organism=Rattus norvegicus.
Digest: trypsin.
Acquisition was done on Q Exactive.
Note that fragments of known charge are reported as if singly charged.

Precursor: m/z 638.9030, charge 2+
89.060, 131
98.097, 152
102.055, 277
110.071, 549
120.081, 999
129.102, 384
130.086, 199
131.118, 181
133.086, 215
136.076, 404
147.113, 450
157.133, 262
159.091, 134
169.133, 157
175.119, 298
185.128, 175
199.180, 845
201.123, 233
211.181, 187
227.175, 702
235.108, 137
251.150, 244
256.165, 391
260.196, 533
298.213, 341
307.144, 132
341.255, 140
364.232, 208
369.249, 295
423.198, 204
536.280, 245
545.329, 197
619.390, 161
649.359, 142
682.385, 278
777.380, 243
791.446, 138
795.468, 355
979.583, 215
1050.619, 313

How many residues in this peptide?
A total of 12 residues.

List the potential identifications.
ILAAILHLGN(+0.98)LK, 95%

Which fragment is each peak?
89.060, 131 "?"
98.097, 152 "?"
102.055, 277 "?"
110.071, 549 "imm H"
120.081, 999 "?"
129.102, 384 "y1-18"
130.086, 199 "y1-17"
131.118, 181 "?"
133.086, 215 "?"
136.076, 404 "?"
147.113, 450 "y1"
157.133, 262 "int. LA-28"
159.091, 134 "?"
169.133, 157 "?"
175.119, 298 "?"
185.128, 175 "int. LA"
199.180, 845 "a2"
201.123, 233 "?"
211.181, 187 "?"
227.175, 702 "b2"
235.108, 137 "?"
251.150, 244 "int. LH"
256.165, 391 "int. LAA"
260.196, 533 "y2"
298.213, 341 "b3"
307.144, 132 "?"
341.255, 140 "a4"
364.232, 208 "int. ILH"
369.249, 295 "b4"
423.198, 204 "int. HLGN(+0.98)"
536.280, 245 "?"
545.329, 197 "y5"
619.390, 161 "?"
649.359, 142 "?"
682.385, 278 "y6"
777.380, 243 "?"
791.446, 138 "?"
795.468, 355 "y7"
979.583, 215 "y9"
1050.619, 313 "y10"